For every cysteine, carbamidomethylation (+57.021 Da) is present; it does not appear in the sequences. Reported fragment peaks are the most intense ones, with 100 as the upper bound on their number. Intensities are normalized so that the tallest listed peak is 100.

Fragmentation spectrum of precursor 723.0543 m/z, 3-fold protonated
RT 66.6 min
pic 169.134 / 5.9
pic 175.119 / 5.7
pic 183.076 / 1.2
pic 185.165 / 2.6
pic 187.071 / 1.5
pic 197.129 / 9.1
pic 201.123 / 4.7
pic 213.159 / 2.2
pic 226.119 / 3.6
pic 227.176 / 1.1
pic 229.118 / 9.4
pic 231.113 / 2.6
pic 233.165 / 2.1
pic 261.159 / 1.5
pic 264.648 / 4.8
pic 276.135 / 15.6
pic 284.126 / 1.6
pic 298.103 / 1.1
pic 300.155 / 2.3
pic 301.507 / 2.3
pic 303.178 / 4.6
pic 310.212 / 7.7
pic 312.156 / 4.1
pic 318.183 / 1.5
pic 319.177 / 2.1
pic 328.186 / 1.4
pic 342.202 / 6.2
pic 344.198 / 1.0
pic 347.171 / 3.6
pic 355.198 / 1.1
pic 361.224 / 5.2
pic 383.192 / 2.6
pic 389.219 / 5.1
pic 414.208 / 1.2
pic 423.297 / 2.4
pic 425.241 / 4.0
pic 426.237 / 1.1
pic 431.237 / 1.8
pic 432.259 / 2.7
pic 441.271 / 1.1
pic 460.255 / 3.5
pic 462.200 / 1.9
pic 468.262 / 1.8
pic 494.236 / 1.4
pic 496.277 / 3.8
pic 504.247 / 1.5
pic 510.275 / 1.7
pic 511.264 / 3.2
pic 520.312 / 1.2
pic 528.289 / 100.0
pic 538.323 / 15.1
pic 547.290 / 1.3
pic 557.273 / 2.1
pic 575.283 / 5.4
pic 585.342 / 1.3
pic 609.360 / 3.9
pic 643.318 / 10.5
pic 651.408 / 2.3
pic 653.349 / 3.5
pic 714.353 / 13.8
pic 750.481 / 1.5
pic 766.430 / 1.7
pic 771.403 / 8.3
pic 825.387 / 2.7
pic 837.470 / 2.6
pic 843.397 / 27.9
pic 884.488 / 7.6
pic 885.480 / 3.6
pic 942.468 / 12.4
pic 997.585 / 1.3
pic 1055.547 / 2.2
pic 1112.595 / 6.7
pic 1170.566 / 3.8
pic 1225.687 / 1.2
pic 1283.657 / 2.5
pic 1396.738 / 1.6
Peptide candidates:
1. AGFIADPVILDLVEADPQGAR: almost certain
PTMs: none; Elemental formula: C97H155N25O31; Calculated mass: 2166.1321 Da; Error: +4.1 ppm; Backbone bonds with an ion: 16 of 20; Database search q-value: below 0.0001; Protein match: 3-dehydroquinate synthase (aroB, A0ABY6I278); Taxon: Streptomyces peucetius; Precursor neutral mass: 2166.141 Da; Order not shown by the fragments: A1-F3, P7-V8, G19-A20
Ion assignments: 169.134 PV-CO internal | 175.119 y1 | 185.165 VI-CO internal | 187.071 AD internal | 197.129 PV internal | 201.123 LD-CO internal | 213.159 VI internal | 226.119 PQ internal | 227.176 IL internal | 229.118 LD internal | 233.165 FI-CO internal | 261.159 FI internal | 264.648 y5++ | 276.135 b3 | 284.126 ADP internal | 300.155 IAD internal | 303.178 y3 | 310.212 PVI internal | 312.156 DPV internal | 318.183 GFI internal | 328.186 DLV internal | 342.202 ILD internal | 361.224 a4 | 383.192 ADPV internal | 389.219 b4 | 414.208 y4-NH3 | 423.297 PVIL internal | 425.241 DPVI internal | 431.237 y4 | 432.259 a5 | 441.271 VILD internal | 460.255 b5 | 511.264 y5-NH3 | 528.289 y5 | 538.323 PVILD internal | 547.290 a6 | 557.273 b6-H2O | 575.283 b6 | 643.318 y6 | 651.408 PVILDL internal | 714.353 y7 | 771.403 b8 | 825.387 y8-H2O | 843.397 y8 | 884.488 b9 | 942.468 y9 | 1055.547 y10 | 1112.595 b11 | 1170.566 y11 | 1225.687 b12 | 1283.657 y12 | 1396.738 y13

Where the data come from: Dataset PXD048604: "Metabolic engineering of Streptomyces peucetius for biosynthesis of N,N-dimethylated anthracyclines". The sample was sourced from Streptomyces peucetius subsp. caesius. enzyme=trypsin. Instrument = Q Exactive HF; fragmentation = HCD.